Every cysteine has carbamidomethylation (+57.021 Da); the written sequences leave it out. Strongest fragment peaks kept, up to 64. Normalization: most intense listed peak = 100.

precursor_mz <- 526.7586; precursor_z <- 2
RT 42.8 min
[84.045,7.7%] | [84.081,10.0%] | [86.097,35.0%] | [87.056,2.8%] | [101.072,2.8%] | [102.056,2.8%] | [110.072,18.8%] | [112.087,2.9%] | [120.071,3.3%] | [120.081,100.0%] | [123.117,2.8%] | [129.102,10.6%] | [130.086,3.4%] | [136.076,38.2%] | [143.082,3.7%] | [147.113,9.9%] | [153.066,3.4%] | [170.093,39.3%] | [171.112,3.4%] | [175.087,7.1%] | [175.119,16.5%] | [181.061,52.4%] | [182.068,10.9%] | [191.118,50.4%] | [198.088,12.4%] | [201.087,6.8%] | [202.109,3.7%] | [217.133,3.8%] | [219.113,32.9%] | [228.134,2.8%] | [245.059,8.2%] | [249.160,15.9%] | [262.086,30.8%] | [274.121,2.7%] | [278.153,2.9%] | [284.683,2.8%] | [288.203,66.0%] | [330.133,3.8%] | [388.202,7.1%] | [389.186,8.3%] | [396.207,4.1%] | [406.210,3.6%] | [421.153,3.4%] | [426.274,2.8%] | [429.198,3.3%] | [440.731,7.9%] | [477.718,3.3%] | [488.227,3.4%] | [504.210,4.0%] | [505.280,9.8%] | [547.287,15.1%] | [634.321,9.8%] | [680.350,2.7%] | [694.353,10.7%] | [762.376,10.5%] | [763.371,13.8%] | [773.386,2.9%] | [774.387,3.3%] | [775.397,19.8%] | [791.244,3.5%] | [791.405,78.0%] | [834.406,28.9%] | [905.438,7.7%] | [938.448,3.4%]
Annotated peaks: 147.113 (y1+ +K); 278.153 (y2+ +M); 406.210 (y3+ +Q); 505.280 (y4+ +V); 634.321 (y5+ +E); 763.371 (y6+ +E); 834.406 (y7+ +A); 905.438 (y8+ +A); 219.113 (b2+ +FA); 129.102 (y1-H2O+); 130.086 (y1-NH3+); 388.202 (y3-H2O+); 389.186 (y3-NH3+); 191.118 (a2+); 429.198 (int AEEV); 84.045 (imm(E-H2O)); 84.081 (imm(K-NH3)); 101.072 (imm(Q)); 102.056 (imm(E)); 120.081 (imm(F))
Best match: FAAEEVQMK, 99%
Modified residues: none
Molecular formula: C46H73N11O15S
Calculated mass: 1051.5008 Da
Share of listed intensity explained: 36%
Cleavages seen: 8 of 8
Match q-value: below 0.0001
Source protein: IP01824p (Tsp42Ek, A1Z6U3)
Residues: 102-110
Taxon: Drosophila melanogaster

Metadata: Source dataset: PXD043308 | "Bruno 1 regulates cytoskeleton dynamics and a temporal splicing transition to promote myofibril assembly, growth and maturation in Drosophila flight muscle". This one is from Drosophila melanogaster. Sample conditions: material: flight muscle. Proteolysis was carried out with trypsin. Data were collected with HCD fragmentation on Q Exactive HF.